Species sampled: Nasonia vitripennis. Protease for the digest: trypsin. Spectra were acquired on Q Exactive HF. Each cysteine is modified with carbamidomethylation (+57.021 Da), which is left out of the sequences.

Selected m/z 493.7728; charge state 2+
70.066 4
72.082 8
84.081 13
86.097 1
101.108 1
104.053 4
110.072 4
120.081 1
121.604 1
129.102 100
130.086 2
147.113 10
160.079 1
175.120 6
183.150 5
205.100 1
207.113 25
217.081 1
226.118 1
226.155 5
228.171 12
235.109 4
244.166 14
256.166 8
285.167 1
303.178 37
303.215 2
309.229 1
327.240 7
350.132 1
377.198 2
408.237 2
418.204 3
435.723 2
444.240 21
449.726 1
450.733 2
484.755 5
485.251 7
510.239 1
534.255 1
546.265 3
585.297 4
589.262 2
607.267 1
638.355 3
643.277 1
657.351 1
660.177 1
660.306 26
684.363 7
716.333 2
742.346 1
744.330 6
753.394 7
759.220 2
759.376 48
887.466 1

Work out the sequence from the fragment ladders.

Neutral mass 985.531 Da (precursor m/z 493.7728, 2+).

y ladder (C-terminus first), start = water + proton (19.018):
y1 175.120: +156.102 = R
y2 303.178: +128.058 = Q
y3 418.204: +115.026 = D
y4 546.265: +128.061 = Q
y5 660.306: +114.041 = N
y6 759.376: +99.070 = V
y7 887.466: +128.090 = K
Mass difference, last y ion to MH+: 99.07 = V

Take a proton (1.007) as the start and read the b series from the N-terminus:
b2 228.171: +227.164 = a gap consistent with K + V
b3 327.240: +99.069 = V
b ion 684.363: +357.123 = a gap of unknown composition
Gap from the last b ion to MH+ - H2O: 284.16 = a gap consistent with Q + R

Spectrum assigned to VKVNQDQR (calc. 985.530 Da).

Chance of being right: 99%
Interpreted peaks:
ion	m/z
V immonium	72.082
K-NH3 immonium	84.081
K immonium	101.108
y1	175.120
b2	228.171
y2-H2O	285.167
y2	303.178
b3-H2O	309.229
b3	327.240
y3	418.204
y7-NH3++	435.723
y7++	444.240
y4	546.265
y5-NH3	643.277
y5	660.306
b6	684.363
y6-NH3	742.346
y6	759.376
y7	887.466